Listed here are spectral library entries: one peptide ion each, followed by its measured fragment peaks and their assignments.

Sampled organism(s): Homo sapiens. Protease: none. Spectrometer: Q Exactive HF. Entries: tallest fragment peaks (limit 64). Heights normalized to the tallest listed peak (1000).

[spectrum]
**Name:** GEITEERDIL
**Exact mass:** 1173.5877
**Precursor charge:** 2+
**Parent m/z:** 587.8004
# ProductMz,int,annotation
83.690,47,
83.701,99,
84.045,44,imm E-18
84.082,54,
86.097,1000,imm L/I
88.076,26,
89.061,61,
102.056,45,imm E
110.072,53,
118.123,23,
120.081,51,
129.103,101,
130.739,32,
130.762,53,
130.777,91,
130.791,53,
132.102,123,y1
133.086,55,
136.076,80,
141.066,53,
143.118,26,
155.071,17,
159.077,128,a2
187.072,187,b2
187.145,50,int IT-28
197.129,41,int IT-18
199.180,18,
200.140,28,
201.124,18,int DI-28
215.140,60,int IT
219.135,19,
229.119,17,int DI
231.098,23,int TE
231.175,18,
235.144,21,
243.135,31,int EI
249.160,27,
255.135,20,
263.141,27,
270.181,23,
300.156,59,b3
326.170,18,
374.746,17,
401.205,29,b4
455.262,31,
458.742,22,
516.245,22,int TEER
516.314,39,y4
523.090,25,
523.127,24,
526.803,18,
542.027,22,
623.844,52,
631.269,50,
643.307,23,
645.358,119,y5
716.355,43,
744.351,42,
756.383,30,
774.401,265,y6
800.453,49,
875.448,751,y7
930.421,149,b8
988.532,92,y8
Conf.: 0.99

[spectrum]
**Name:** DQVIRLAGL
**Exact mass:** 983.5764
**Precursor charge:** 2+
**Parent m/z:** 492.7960
# ProductMz,int,annotation
70.066,216,
72.082,344,imm V
74.097,52,
83.691,41,
83.697,123,
83.704,60,
84.082,46,
86.097,1000,imm L/I
88.040,131,a1
89.060,42,
97.065,42,
113.060,42,
120.081,78,
123.081,69,
129.066,48,int AG
129.103,107,
130.763,42,
130.773,55,
130.779,81,
130.787,58,
132.102,342,y1
133.061,325,
136.076,49,
137.096,40,
139.076,43,
143.118,51,
157.134,106,int LA-28
169.086,47,
169.134,73,
173.129,52,
175.108,44,
181.061,30,
183.150,61,
185.129,76,int LA
189.123,192,y2
197.129,55,
200.140,67,int QV-28
201.124,43,
205.568,29,
209.056,42,
211.145,32,
219.135,76,
226.083,72,b2-18
227.066,116,b2-17
228.135,51,int QV
235.131,36,
244.093,512,b2
343.161,51,b3
415.174,32,
435.774,32,
436.275,45,
447.207,35,
457.185,79,
475.195,86,
475.230,51,
529.346,112,y5
529.388,33,
612.346,61,b5
642.430,452,y6
674.420,52,
675.422,85,
741.499,559,y7
754.389,88,
773.483,57,
Conf.: 0.99

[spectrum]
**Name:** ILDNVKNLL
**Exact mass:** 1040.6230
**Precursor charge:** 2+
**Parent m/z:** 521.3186
# ProductMz,int,annotation
83.693,64,
83.700,49,
84.045,28,
84.082,63,imm K-17
86.097,1000,imm L/I
89.060,25,
91.058,39,
95.086,19,
109.065,24,
118.087,31,
120.081,58,
123.081,29,
129.103,153,
130.771,86,
130.786,21,
132.102,115,y1
133.086,24,
136.076,32,
149.045,46,
167.056,55,
173.093,20,
175.108,33,
196.145,28,
197.129,29,
199.181,368,a2
201.124,56,int LD-28
209.970,21,
219.135,65,
227.176,118,b2
229.119,26,int LD
230.078,38,int DN
243.134,25,
249.160,24,
260.197,30,
269.161,31,
281.051,23,
283.049,26,
299.062,154,
301.059,156,
329.146,36,int DNV
331.166,29,
342.203,51,b3
361.028,33,
417.036,51,
427.303,46,
447.348,23,
486.183,62,
487.324,49,y4
504.193,54,
571.284,34,
682.427,19,
683.423,37,
684.367,52,
692.940,44,
751.449,19,
779.443,21,b7-18
780.426,20,b7-17
797.453,41,b7
798.443,31,y7-17
800.497,77,
815.463,46,y7
816.481,70,
928.557,42,
1023.622,38,
Conf.: 0.99

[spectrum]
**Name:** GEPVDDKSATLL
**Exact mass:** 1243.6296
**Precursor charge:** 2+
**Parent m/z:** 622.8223
# ProductMz,int,annotation
86.097,918,imm L/I
102.056,80,imm E
103.040,72,
110.072,154,
122.294,83,
123.081,132,
124.040,67,
129.103,157,
130.739,62,
130.775,333,
130.791,111,
130.800,67,
132.102,329,y1
133.086,76,
141.066,279,
159.077,513,a2
169.134,914,int PV-28
182.081,70,
187.072,271,b2
187.145,92,int TL-28
197.129,395,int PV
210.822,95,
215.140,179,int TL
239.155,126,
245.186,327,y2
251.126,105,
271.145,121,
284.125,67,b3
312.156,141,int PVD
321.132,104,
330.182,81,
355.199,74,
383.171,66,
427.183,155,int PVDD
433.154,95,
450.247,107,
451.165,59,
455.237,91,
456.274,87,
523.097,87,
523.136,67,
555.279,187,int PVDDK
574.296,67,
604.835,260,
606.812,132,
624.824,160,
632.396,64,y6
703.363,88,
713.347,306,
731.358,181,
747.426,138,y7
786.400,73,
796.382,105,
814.396,456,
862.454,1000,y8
891.475,75,
910.462,71,
927.480,422,
961.519,372,y9
982.445,124,b10-18
992.399,70,
1000.454,148,b10
1058.572,927,y10
1257.781,77,
Conf.: 0.99